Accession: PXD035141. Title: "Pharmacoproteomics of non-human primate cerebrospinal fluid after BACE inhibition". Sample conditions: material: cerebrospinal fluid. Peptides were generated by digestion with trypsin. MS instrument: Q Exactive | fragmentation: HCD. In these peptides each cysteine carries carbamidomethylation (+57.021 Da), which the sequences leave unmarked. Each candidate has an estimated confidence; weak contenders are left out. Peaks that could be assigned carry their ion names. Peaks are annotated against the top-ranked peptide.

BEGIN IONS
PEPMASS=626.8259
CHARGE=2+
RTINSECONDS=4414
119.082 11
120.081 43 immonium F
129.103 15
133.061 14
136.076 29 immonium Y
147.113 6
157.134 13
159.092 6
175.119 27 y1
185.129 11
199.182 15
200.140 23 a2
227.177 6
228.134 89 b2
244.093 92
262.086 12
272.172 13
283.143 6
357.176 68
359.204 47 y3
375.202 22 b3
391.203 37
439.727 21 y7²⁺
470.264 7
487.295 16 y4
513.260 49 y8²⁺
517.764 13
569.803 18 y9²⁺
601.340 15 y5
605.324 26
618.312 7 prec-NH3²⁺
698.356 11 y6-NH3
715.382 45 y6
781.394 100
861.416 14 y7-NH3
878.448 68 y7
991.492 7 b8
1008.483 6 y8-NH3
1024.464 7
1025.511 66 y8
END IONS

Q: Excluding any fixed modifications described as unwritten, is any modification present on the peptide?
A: Yes (carbamylation on the N-terminus).

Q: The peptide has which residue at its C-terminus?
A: Arginine, i.e. R.

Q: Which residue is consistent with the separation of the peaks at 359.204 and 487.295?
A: The gap is 128.091, which matches lysine (K), residue mass 128.095.

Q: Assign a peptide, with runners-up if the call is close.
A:
#1 [+43.0058]-AIFYNNKPSR (90%)